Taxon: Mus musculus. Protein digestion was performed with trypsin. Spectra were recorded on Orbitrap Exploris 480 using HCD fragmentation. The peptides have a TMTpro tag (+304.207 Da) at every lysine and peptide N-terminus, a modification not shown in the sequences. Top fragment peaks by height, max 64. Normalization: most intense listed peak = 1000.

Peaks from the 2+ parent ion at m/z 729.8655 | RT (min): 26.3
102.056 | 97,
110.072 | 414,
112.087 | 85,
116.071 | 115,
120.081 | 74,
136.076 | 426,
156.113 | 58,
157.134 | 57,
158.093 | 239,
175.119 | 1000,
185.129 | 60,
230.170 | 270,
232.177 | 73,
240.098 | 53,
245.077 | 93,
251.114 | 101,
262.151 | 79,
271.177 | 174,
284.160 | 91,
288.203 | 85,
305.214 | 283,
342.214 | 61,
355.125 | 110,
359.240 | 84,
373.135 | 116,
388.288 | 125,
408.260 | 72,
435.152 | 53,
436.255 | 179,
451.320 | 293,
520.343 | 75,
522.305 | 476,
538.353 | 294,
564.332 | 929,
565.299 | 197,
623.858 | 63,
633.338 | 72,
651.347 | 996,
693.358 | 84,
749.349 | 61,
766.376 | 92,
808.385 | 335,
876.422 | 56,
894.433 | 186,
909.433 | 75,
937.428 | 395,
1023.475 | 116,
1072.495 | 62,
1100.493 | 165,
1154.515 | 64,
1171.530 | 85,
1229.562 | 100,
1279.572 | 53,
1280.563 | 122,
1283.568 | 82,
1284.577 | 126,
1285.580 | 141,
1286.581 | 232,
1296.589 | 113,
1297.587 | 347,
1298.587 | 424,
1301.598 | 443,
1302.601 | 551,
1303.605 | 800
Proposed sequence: MEQDEYALR [99%]
Mods: only the fixed ones
Precursor error: +1.3 ppm
Intensity explained: 50%
Bond coverage: 8 of 8
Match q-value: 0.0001
Protein match: Trifunctional enzyme subunit beta, mitochondrial (Hadhb, Q99JY0)
Location: 240-248
Precursor neutral mass: 1457.716 Da
Stretches of unproven order: none
Identified fragments: immonium E 102.056, immonium R-NH3 112.087, immonium Y 136.076, internal AL-CO 157.134, y1-NH3 158.093, y1 175.119, internal AL 185.129, internal DE 245.077, y2-NH3 271.177, y2 288.203, cleaved tag 305.214, y3-NH3 342.214, internal EQD-H2O 355.125, y3 359.240, internal EQD 373.135, a1 408.260, b1 436.255, y4 522.305, b2 565.299, y5-H2O 633.338, y5 651.347, b3 693.358, y6-NH3 749.349, y6 766.376, b4 808.385, y7-H2O 876.422, y7 894.433, a5 909.433, b5 937.428, y8 1023.475, a6 1072.495, b6 1100.493, b7 1171.530